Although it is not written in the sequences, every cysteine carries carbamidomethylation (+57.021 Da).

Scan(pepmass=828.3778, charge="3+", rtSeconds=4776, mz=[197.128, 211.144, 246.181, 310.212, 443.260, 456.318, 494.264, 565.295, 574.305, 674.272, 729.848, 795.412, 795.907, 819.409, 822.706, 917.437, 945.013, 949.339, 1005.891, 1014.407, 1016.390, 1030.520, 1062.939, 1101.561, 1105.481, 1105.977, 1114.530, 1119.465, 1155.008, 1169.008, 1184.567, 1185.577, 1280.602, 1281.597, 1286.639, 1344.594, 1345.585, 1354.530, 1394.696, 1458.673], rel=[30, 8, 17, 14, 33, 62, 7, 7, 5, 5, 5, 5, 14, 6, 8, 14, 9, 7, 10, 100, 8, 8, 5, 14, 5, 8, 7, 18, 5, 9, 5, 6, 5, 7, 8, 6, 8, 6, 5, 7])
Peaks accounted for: b16++ = 1014.41, y4 = 456.32, b18++ = 1119.47, y2 = 246.18, int. PLV = 310.21, b16-NH3++ = 1005.89, b19++ = 1169.01, precursor-NH3+++ = 822.71, int. PL = 211.14, y10++ = 565.30, b7 = 949.34, b10 = 1354.53, b17++ = 1062.94
Proposed sequence: CCEEVRDYIEERSGEDPLVK (prob. 90%)
Theoretical neutral mass: 2482.1104 Da | Mass error: +0.5 ppm | Protein: Guanine nucleotide-binding protein G(T) subunit gamma-T1 (Gngt1, Q61012) | Protein positions: 36-55 | Taxon: Mus musculus | Residues the ladder does not order: C1-D7, Y8-E10, E11-D16
Another precursor seems to contribute: LEQGQAIDDLMPAQK, 2+, precursor 828.92. Ions: y4 = 443.26, y8 = 917.44, y9 = 1030.52, y10 = 1101.56, y12 = 1286.64

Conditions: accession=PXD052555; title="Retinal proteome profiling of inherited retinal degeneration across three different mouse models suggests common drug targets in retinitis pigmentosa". Organism(s): Mus musculus. Conditions of this sample: material: retina; genotype: wild type; health: healthy; time: postnatal day 38; setting: dark rearing to postnatal day 28, then cyclic light rearing for 9 days; sex: female. Proteolysis was carried out with trypsin. How were the spectra acquired? On Q Exactive, using HCD.